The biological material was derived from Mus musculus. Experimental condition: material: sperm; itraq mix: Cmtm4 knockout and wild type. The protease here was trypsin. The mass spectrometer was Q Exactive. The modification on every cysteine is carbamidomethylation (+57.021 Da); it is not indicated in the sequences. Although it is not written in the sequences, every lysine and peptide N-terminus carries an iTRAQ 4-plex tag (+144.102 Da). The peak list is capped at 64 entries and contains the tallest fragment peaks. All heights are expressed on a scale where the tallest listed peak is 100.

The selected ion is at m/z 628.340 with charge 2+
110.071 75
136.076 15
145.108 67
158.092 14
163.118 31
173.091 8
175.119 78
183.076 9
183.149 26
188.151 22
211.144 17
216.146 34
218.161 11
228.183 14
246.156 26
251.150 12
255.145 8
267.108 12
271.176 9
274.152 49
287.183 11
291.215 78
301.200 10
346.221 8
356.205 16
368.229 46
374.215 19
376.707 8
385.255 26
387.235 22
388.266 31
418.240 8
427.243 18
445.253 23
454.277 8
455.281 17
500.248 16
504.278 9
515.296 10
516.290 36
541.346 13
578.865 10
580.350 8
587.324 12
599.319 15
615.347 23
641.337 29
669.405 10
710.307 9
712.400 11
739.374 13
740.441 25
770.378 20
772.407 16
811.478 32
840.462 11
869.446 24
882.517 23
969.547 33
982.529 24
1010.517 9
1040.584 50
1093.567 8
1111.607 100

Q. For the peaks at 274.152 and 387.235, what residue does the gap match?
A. The peaks are 113.083 apart, matching leucine or isoleucine (L/I) with residue mass 113.084.

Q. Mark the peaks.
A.
imm(H) 110.071
intact tag 145.108
y(1)-NH3 158.092
y(1) 175.119
a(1) 246.156
b(1) 274.152
b(5)++ 376.707
b(2) 387.235
y(4) 504.278
b(4) 615.347
y(5) 641.337
y(6) 770.378
y(7) 869.446
y(8) 982.529

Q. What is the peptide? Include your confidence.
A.
1. EIVEHLSER (secure)